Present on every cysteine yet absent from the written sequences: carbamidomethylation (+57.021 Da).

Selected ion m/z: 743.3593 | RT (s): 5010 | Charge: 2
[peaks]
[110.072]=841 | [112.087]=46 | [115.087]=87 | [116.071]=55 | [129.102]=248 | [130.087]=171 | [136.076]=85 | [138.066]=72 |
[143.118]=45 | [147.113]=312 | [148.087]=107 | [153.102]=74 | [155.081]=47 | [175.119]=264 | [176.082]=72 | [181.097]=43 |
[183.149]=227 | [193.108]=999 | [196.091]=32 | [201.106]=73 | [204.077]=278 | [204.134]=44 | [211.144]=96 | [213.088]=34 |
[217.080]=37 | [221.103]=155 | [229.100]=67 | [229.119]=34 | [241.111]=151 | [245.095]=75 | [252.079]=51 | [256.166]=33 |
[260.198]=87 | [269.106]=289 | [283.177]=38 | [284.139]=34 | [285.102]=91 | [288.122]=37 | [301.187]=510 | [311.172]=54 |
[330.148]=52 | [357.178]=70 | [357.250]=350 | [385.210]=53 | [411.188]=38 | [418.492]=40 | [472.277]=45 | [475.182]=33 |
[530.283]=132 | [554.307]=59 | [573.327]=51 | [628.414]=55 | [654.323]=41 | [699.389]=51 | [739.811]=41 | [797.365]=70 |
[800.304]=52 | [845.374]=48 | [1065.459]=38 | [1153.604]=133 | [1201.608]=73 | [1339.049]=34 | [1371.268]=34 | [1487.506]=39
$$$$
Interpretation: HMPM(+15.99)TEGITDPLK (confidence 65%); HM(+15.99)PMTEGITDPLK (confidence 35%)
Observed mass: 1484.704 Da
Identified fragments (best match):
147.113: y1
260.198: y2
357.250: y3
472.277: y4
573.327: y5
269.106: b2
800.304: b7
129.102: y1-H2O
130.087: y1-NH3
1153.604: y11-CH4SO
241.111: a2
288.122: TEG internal
110.072: imm H

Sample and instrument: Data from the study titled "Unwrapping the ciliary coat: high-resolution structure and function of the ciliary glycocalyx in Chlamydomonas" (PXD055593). The sample was sourced from Chlamydomonas reinhardtii. Experimental condition: strain: M32; genotype: wild type; material: isolated cilia. The peptides come from proteins digested with trypsin. The spectra come from Q Exactive HF, and fragmentation was by HCD.